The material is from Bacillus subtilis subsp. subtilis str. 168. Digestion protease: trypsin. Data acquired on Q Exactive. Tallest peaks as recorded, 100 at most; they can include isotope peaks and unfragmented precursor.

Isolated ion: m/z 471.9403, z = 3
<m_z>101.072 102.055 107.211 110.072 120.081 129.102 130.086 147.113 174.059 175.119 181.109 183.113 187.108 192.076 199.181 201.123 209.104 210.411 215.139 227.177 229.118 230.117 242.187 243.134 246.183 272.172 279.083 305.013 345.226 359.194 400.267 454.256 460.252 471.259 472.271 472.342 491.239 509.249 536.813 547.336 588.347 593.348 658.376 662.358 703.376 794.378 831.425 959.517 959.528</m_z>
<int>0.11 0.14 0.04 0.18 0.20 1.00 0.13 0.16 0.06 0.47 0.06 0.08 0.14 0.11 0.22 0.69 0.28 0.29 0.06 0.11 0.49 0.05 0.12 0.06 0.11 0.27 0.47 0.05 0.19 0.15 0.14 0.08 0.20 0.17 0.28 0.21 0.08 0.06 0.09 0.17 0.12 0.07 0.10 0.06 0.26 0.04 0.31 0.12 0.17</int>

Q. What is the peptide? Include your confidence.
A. {"VELIKQDKDAVR": "99%"}

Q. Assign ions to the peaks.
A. 101.07: imm(Q); 102.06: imm(E); 175.12: y1; 201.12: a2; 229.12: b2; 345.23: y3; 460.25: y4; 536.81: y9++; 588.35: y5; 593.35: y10++; 703.38: y6; 831.43: y7; 959.53: y8

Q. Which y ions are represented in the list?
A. y1, y3, y4, y5, y6, y7, y8, y9 and y10.

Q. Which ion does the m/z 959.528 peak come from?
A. The peak at m/z 959.528 is the ion y8, which here means the last 8 residues (KQDKDAVR), charge 1+.

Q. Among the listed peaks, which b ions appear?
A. b2.